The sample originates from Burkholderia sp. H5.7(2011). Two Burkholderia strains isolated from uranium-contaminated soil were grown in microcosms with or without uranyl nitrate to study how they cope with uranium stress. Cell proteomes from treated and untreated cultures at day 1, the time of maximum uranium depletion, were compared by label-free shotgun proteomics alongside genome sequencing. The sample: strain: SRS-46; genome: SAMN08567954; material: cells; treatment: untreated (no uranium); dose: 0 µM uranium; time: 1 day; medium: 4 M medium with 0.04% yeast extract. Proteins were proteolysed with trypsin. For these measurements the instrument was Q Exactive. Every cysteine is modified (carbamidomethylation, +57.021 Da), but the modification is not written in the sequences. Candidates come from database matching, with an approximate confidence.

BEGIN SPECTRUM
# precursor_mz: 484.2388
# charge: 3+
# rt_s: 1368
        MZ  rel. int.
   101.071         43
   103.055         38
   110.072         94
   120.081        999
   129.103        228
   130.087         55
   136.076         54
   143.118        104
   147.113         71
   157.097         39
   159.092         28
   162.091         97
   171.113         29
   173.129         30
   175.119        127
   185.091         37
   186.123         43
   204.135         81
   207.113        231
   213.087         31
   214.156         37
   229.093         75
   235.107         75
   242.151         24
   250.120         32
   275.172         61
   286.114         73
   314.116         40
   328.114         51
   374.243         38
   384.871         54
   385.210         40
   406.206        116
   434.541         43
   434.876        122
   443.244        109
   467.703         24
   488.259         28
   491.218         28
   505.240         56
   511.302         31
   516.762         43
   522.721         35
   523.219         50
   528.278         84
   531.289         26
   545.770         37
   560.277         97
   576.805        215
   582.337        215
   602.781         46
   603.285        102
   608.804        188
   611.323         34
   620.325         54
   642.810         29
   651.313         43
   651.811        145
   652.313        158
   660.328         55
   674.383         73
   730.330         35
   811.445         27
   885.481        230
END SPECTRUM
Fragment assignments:
175.119,y(1)
531.289,y(4)
660.328,y(5)
885.481,y(7)
443.244,y(7)++
516.762,y(8)++
560.277,y(9)++
608.804,y(10)++
406.206,y(10)+++
652.313,y(11)++
235.107,b(2)
528.278,y(9)-CH4SO++
576.805,y(10)-CH4SO++
620.325,y(11)-CH4SO++
207.113,a(2)
157.097,int(SP-CO)
185.091,int(SP)
101.071,immonium Q
120.081,immonium F
Peptide call: FSPSM(ox)PKEQVER
Match confidence: almost certain
PTMs: oxidation on M5; Mass error: +1.6 ppm; Intensity explained: 52%; Cleavages seen: 8 of 11; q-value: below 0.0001; Stretches of unproven order: P6-K7, Q9-E11
Probably co-isolated: FPDDYHGKDVAGK, charge 3, m/z 483.57; its peaks: y(1) 147.113, y(2) 204.135, y(3) 275.172, y(4) 374.243, y(7) 674.383, y(8) 811.445